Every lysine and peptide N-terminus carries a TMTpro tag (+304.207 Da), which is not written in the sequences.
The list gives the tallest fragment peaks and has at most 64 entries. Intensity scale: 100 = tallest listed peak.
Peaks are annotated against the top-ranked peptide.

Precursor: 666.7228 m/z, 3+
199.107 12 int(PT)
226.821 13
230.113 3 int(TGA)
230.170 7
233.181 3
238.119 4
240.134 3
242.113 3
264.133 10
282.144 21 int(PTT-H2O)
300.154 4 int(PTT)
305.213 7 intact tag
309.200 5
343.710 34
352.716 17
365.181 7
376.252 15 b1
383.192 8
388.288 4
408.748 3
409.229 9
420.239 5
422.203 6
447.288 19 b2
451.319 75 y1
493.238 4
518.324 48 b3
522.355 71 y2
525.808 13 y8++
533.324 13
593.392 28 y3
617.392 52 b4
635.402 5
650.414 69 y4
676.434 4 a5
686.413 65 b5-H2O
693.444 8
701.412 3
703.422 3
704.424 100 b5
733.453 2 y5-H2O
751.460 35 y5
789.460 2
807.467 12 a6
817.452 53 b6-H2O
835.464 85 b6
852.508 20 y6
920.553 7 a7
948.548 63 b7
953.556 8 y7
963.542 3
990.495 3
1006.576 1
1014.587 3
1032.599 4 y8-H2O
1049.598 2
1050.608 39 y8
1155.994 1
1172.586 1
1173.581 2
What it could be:
- AAAVSMIPTTTGAAK [99%]
PTMs: only the fixed ones; Formula: C75[13C]14H154N18[15N]4O26S; Calculated monoisotopic mass: 1997.1476 Da; Error: -0.5 ppm; Matched intensity: 83%; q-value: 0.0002; Neutral mass: 1997.147 Da

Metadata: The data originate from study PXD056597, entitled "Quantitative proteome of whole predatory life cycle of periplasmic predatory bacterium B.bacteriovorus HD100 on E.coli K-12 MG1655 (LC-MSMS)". Taxon: Bdellovibrio bacteriovorus HD100. Sample details: strain: HD100 and K-12 MG1655; material: cell pellet; genotype: wild type; medium: Ca/HEPES buffer. The protein sample was treated with trypsin for digestion. The mass spectrometer used for acquisition was Orbitrap Fusion Lumos.